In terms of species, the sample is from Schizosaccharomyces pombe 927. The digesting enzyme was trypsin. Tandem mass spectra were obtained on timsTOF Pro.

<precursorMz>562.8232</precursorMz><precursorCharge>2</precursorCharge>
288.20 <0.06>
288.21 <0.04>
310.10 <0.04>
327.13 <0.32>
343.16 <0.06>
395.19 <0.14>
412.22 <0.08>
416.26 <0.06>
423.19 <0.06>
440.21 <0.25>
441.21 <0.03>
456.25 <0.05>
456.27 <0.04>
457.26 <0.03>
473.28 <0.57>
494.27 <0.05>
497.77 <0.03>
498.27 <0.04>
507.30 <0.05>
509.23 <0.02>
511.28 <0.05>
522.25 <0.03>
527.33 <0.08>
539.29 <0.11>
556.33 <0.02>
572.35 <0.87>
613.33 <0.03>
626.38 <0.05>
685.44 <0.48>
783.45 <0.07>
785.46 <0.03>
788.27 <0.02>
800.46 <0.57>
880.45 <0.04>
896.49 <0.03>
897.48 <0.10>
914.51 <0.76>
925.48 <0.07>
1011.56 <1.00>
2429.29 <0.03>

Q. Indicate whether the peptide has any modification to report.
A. None.

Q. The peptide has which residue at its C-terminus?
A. Arginine, symbol R.

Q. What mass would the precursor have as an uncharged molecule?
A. It is 1123.632 Da, since (m/z − 1.00728) × 2 gives that value.

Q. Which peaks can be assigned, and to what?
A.
mz,ion
288.20,y2
327.13,int(PND)
343.16,int(NDL)
412.22,a4
416.26,y3
440.21,b4
456.25,y4-NH3
473.28,y4
497.77,y9-NH3++
539.29,int(PNDLV)
572.35,y5
685.44,y6
800.46,y7
896.49,y8-H2O
897.48,y8-NH3
914.51,y8
1011.56,y9

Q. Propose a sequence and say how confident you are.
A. LPNDLVGQLR
Match confidence: very high
Alternative assignments: none

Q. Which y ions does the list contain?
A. y2, y3, y4, y5, y6, y7, y8 and y9.

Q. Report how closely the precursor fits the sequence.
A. Calc. m/z 562.8248, error -2.8 ppm.

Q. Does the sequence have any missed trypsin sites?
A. Count: 0.